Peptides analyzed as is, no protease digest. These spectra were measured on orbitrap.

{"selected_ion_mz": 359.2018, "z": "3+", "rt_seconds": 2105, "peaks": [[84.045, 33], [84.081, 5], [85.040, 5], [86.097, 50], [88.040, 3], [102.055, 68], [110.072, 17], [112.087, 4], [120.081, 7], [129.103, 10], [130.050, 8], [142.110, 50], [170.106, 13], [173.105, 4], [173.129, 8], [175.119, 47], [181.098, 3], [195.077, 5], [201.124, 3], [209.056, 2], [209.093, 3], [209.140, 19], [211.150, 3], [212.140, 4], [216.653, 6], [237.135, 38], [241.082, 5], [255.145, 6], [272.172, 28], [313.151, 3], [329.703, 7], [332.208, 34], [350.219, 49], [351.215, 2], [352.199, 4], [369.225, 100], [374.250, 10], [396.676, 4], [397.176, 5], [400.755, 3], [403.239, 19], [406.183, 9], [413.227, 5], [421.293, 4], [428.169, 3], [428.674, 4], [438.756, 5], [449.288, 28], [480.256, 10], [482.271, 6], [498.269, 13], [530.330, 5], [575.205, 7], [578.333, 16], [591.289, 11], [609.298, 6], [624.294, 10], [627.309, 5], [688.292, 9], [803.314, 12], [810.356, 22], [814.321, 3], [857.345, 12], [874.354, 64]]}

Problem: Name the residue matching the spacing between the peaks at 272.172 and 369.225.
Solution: A residue mass of 97.053, that of proline (P), matches the observed gap of 97.053.

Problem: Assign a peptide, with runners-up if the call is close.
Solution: HVIVEEPPR
Certainty: 99%
Lower-ranked matches: nothing close

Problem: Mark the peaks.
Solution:
imm E-H2O 84.045
imm L/I 86.097
imm E 102.055
imm H 110.072
imm R-NH3 112.087
y1 175.119
a2 209.140
b2 237.135
y2-NH3 255.145
y2 272.172
b3-H2O 332.208
b3 350.219
y3-H2O 351.215
y3-NH3 352.199
y3 369.225
a4 421.293
b4 449.288
y4-H2O 480.256
y4 498.269
b5 578.333
y5-H2O 609.298
y5 627.309

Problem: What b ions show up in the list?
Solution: b2, b3, b4 and b5.

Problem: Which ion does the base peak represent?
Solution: The peak at m/z 369.225 comes from y3, that is, the last 3 residues (PPR), charge 1+.

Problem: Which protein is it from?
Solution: Neural cell adhesion molecule L1-like protein (CHL1, O00533), residues 324 to 332.

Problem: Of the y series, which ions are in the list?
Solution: y1, y2, y3, y4 and y5.